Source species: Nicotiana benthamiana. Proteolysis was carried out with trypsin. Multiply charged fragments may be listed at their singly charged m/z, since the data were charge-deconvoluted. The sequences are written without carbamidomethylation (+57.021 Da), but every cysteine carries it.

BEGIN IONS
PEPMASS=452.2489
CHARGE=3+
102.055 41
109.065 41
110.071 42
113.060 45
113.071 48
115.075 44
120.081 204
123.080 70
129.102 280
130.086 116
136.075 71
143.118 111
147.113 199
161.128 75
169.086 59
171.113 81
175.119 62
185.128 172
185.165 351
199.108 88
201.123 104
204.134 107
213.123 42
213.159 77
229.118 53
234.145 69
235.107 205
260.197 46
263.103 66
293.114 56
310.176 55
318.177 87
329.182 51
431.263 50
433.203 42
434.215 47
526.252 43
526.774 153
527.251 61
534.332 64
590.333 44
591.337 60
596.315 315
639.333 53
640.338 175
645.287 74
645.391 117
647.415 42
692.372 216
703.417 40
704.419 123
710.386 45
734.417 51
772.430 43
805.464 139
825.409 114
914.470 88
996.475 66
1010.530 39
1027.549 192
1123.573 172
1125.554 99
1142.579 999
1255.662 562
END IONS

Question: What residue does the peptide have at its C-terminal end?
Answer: It is lysine (K).

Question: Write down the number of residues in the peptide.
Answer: Length: 12 residues.

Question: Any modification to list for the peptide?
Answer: None to report.

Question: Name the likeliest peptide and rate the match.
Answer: {"VLDLLRPDDNGK": "99%"}

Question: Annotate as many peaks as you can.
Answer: y1-H2O at 129.102 | y1-NH3 at 130.086 | y1 at 147.113 | a2 at 185.165 | int LD-CO at 201.123 | y2 at 204.134 | b2 at 213.159 | int LD at 229.118 | b3-H2O at 310.176 | y3 at 318.177 | y4 at 433.203 | y6 at 645.287 | y8 at 914.470 | y9-NH3 at 1010.530 | y9 at 1027.549 | y10-NH3 at 1125.554 | y10 at 1142.579 | y11 at 1255.662

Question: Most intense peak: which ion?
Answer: That's y10 at m/z 1142.579, in other words the last 10 residues (DLLRPDDNGK), charge 1+.

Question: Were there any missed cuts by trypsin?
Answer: The peptide contains none.